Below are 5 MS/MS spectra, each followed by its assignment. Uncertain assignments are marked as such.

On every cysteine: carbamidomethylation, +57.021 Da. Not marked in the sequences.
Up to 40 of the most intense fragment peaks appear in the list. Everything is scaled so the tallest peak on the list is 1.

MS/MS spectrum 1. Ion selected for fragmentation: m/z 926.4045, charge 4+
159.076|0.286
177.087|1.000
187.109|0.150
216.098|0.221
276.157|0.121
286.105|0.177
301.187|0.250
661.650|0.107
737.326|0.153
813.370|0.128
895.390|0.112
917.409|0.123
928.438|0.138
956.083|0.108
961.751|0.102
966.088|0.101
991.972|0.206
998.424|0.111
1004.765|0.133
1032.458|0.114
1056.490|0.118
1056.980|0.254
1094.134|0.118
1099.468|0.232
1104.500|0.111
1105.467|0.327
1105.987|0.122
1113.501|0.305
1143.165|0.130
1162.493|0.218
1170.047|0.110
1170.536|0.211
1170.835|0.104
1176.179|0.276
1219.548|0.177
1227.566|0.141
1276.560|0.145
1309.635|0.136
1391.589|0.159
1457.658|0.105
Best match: TGGIGDSRPPSFHPHAGGGS(+79.97)QENLDNDTETDSLVSA
Reliability: fair
Alternatives: TGGIGDS(+79.97)RPPSFHPHAGGGSQENLDNDTETDSLVSA [speculative]; TGGIGDSRPPS(+79.97)FHPHAGGGSQENLDNDTETDSLVSA [speculative]
Neutral mass: 3701.589 Da
Assigned peaks for the first candidate:
177.09	y2
276.16	y3
159.08	b2
216.10	b3
1309.64	b13
1105.47	b22++
737.33	b22+++
1162.49	b23++
1276.56	b25++
1143.17	b33+++
1176.18	b34+++
991.97	b21-H3PO4++
1032.46	b21-NH3++
1056.49	b22-H3PO4++
1113.50	b23-H3PO4++
1170.05	b24-H3PO4++
1227.57	b25-H3PO4++
187.11	VS internal

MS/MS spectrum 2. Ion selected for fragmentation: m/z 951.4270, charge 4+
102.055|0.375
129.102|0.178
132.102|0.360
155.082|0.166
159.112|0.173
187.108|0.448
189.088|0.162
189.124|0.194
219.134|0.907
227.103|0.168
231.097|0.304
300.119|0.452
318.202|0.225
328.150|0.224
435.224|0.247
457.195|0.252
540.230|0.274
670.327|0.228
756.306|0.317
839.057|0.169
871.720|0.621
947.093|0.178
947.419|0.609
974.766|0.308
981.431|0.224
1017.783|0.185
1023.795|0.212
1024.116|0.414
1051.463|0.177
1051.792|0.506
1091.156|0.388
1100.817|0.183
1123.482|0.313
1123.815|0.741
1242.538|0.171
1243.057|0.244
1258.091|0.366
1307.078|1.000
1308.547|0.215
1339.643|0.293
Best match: TSGIGDSRPPSFHPNVS(+79.97)SSHENLEPETETESVVSL
Reliability: speculative
Alternatives: TSGIGDSRPPSFHPNVSS(+79.97)SHENLEPETETESVVSL [speculative]; TSGIGDSRPPSFHPNVSSS(+79.97)HENLEPETETESVVSL [speculative]
Neutral mass: 3801.679 Da
Assigned peaks for the first candidate:
132.10	y1
219.13	y2
318.20	y3
189.09	b2
1339.64	b13
670.33	b13++
1242.54	b23++
1307.08	b24++
871.72	b24+++
947.09	b26+++
1023.80	b28+++
1258.09	b24-H3PO4++
328.15	PET internal
457.20	EPET internal
102.06	imm(E)

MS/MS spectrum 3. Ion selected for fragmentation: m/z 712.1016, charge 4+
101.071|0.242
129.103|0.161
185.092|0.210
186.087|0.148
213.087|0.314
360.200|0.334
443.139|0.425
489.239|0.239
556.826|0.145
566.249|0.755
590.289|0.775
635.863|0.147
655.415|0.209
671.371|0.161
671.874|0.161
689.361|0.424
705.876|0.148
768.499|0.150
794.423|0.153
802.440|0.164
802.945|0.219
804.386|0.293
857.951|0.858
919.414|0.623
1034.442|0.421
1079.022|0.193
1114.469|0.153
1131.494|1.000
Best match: KKEGVILTNESAASTGQPDN(+0.98)DVTEGQR
Reliability: firm
Precursor mass error: +1.3 ppm; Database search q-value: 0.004; Neutral mass: 2844.377 Da
Assigned peaks:
360.20	y3
489.24	y4
590.29	y5
689.36	y6
804.39	y7
919.41	y8
1034.44	y9
1131.49	y10
566.25	y10++
129.10	b2++
655.42	b6
768.50	b7
556.83	b10++
635.86	b12++
671.37	b13++
857.95	b17++
1079.02	b21++
1114.47	y10-NH3
705.88	b14-H2O++
185.09	PD-CO internal
186.09	GQ internal
213.09	PD internal
443.14	PDN(+0.98)D internal
101.07	imm(Q)
671.87	b13++ M+1

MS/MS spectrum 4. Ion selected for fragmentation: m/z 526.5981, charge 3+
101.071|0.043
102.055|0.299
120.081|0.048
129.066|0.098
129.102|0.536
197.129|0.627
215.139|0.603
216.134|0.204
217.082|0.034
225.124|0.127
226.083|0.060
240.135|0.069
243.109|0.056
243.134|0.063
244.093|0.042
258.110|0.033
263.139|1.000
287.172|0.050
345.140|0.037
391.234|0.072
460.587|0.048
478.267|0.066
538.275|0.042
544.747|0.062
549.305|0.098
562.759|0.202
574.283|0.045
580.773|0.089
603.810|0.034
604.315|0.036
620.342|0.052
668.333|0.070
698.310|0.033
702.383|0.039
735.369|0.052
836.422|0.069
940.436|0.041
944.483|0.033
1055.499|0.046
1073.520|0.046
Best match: EIENQKTDAASKPF
Reliability: firm
Precursor mass error: -0.5 ppm; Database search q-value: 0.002; Neutral mass: 1576.772 Da; Cleavage: one end was not made by the enzyme
Assigned peaks:
263.14	y2
391.23	y3
478.27	y4
549.31	y5
620.34	y6
735.37	y7
836.42	y8
603.81	y11++
668.33	y12++
243.13	b2
538.28	y10-NH3++
225.12	b2-H2O
940.44	b8-H2O
102.06	a1
215.14	a2
216.13	SK internal
217.08	TD internal
226.08	EN-H2O internal
243.11	NQ internal
244.09	EN internal
258.11	DAA internal
287.17	ASK internal
345.14	DAAS internal
101.07	imm(Q)
120.08	imm(F)
604.32	y11++ M+1

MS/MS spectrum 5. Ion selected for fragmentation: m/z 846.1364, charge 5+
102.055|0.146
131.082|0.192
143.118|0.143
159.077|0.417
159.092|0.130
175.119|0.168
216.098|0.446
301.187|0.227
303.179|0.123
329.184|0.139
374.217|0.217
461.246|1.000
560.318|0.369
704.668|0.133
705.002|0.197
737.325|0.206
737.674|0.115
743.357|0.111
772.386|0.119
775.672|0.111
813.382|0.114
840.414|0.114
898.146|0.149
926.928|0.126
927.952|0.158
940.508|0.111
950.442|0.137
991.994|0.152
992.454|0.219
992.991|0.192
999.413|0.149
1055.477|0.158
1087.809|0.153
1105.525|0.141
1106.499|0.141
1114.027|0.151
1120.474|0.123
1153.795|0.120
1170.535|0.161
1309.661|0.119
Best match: TGGIGDSRPPSFHPHAGGGS(+79.97)QENLDNDT(+79.97)ET(+79.97)DS(+79.97)LVSAQR
Reliability: speculative
Alternatives: TGGIGDS(+79.97)RPPS(+79.97)FHPHAGGGS(+79.97)QENLDNDTETDS(+79.97)LVSAQR [speculative]; TGGIGDS(+79.97)RPPSFHPHAGGGS(+79.97)QENLDNDT(+79.97)ETDS(+79.97)LVSAQR [speculative]; TGGIGDS(+79.97)RPPSFHPHAGGGS(+79.97)QENLDNDTET(+79.97)DS(+79.97)LVSAQR [speculative]
Neutral mass: 4225.646 Da
Assigned peaks for the first candidate:
175.12	y1
303.18	y2
374.22	y3
461.25	y4
560.32	y5
840.41	y7
159.08	b2
216.10	b3
329.18	b4
772.39	b15++
737.33	b22+++
927.95	b20-H3PO4++
131.08	a2
301.19	a4
102.06	imm(E)

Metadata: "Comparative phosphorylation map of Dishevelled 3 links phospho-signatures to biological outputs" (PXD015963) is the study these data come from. The sample derives from Homo sapiens. Enzymatic digestion was performed using trypsin. The fragmentation method was HCD, and the measurements were made on LTQ Orbitrap Elite.